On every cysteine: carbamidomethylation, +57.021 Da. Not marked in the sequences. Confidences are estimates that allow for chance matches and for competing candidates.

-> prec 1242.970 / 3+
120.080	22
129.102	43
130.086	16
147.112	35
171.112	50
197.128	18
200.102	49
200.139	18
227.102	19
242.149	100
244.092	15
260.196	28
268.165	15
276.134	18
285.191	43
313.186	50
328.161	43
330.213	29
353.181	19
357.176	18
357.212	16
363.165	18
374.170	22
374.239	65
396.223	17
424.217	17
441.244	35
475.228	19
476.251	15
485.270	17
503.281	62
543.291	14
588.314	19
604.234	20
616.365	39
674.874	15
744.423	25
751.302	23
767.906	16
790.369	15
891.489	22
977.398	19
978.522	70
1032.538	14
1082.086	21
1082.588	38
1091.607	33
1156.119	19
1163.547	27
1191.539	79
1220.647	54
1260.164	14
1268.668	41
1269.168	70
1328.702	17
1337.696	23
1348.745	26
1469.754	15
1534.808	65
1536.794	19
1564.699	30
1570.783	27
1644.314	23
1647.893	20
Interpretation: IGAAQFSDTYHPEFPLGTFIGEKEISFQIENIK
Assignment confidence: confident, 99%
Other possibilities: none close
Modified residues: none
Intensity explained: 82%
Bonds covered: 21 of 32
From protein: Collagen alpha-6(VI) chain (COL6A6, A6NMZ7)
Species: Homo sapiens
Measured neutral mass: 3725.888 Da
What each peak is: b3 242.149; b11 1191.539; y8 978.522; y22++ isotope 1269.168; y3 374.239; y13 1534.808; y4 503.281; y10 1220.647; b2 171.112; b4 313.186; internal AQ 200.102; y1-H2O 129.102; internal GAAQ 328.161; a4 285.191; y22++ 1268.668; y5 616.365; y19++ isotope 1082.588; b5 441.244; y1 147.112; y9 1091.607; b14 1564.699; y2 260.196; a11 1163.547; y11 1348.745; y6 744.423; F immonium 120.080; y7 891.489; internal PEF 374.170; y19++ 1082.086; y14 1647.893; b6 588.314; internal PE 227.102; internal QFS 363.165; internal QF 276.134; internal IEN 357.176; y4-H2O 485.270; b5-NH3 424.217; y1-NH3 130.086; y3-NH3 357.212; y13++ 767.906; internal ISFQ 476.251; b8 790.369; y11++ 674.874; internal PLG 268.165; internal EN 244.092; y22-NH3++ 1260.164

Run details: The sample comes from Homo sapiens. The sample: clinical group: histologically normal; time: fetal; material: testis; extract: basic reversed-phase peptide fractionation; method: basic reversed-phase fractionation, LTQ Orbitrap Elite; fraction: 14. Protein cleavage by trypsin. The experiment used HCD for fragmentation.